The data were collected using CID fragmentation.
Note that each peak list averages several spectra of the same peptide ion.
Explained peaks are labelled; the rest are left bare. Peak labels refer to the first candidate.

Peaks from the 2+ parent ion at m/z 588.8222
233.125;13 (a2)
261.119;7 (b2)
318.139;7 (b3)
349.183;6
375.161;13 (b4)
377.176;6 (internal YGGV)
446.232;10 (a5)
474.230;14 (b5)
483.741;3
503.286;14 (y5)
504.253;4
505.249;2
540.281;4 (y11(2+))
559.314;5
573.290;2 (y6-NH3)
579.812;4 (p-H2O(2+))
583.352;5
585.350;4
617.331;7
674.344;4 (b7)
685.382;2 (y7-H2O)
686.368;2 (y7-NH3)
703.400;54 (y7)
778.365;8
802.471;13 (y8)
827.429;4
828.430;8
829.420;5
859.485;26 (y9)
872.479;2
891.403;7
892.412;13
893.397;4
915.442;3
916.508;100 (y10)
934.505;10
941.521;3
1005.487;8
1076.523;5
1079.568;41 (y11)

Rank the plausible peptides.
PYGGVLSGTAVR (confident)

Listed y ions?
y5, y7, y8, y9, y10 and y11.

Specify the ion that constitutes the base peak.
That's y10 at m/z 916.508, in other words the last 10 residues (GGVLSGTAVR), charge 1+.